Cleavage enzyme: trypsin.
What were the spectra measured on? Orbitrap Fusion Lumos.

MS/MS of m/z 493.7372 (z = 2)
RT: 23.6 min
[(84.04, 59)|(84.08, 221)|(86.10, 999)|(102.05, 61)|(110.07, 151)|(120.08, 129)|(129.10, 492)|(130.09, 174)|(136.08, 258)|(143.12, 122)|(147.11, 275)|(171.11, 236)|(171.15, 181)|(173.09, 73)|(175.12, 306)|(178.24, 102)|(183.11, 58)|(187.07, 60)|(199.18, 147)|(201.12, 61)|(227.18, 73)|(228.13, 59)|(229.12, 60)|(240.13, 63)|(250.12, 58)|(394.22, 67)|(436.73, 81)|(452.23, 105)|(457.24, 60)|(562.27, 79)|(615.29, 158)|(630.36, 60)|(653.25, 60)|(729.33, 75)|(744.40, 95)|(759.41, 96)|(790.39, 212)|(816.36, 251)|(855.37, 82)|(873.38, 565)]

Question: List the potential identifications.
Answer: LGSNYNYR (99%)

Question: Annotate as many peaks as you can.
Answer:
mz,ion
86.10,imm. L/I
136.08,imm. Y
143.12,a2
171.11,b2
175.12,y1
240.13,b3-H2O
452.23,y3
615.29,y4
729.33,y5
816.36,y6
855.37,y7-H2O
873.38,y7

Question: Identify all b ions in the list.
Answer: b2.

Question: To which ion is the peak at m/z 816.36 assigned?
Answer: The ion y6 accounts for m/z 816.36: the last 6 residues (SNYNYR), charge 1+.